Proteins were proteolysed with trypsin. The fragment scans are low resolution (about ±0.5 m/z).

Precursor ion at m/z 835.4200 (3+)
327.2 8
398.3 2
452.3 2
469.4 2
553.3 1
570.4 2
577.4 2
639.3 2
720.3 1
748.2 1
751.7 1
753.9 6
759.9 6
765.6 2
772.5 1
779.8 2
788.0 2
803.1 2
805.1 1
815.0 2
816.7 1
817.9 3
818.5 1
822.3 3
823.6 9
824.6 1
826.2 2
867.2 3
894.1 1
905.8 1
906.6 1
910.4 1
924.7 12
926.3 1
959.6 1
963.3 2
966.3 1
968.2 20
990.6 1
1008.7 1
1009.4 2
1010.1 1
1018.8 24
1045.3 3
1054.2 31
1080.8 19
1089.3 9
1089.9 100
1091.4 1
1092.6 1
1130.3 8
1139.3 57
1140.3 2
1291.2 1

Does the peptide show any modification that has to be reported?
None to report.

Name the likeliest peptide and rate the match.
1. NLVAATSDSAVTVAWDAVHGATGYK	99%

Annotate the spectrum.
b3 327.2, b4 398.3, y23^3 759.9, y16^2 823.6, y17^2 867.2, y18^2 924.7, y19^2 968.2, y20^2 1018.8, y21^2 1054.2, y22-H2O^2 1080.8, b23-H2O^2 1089.3, y22^2 1089.9, y23-H2O^2 1130.3, y23^2 1139.3

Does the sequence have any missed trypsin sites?
Count: 0.

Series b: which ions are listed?
b3 and b4.

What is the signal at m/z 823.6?
The peak at m/z 823.6 belongs to y16^2, i.e. the last 16 residues (AVTVAWDAVHGATGYK), charge 2+.

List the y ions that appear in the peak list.
y16, y17, y18, y19, y20, y21, y22 and y23.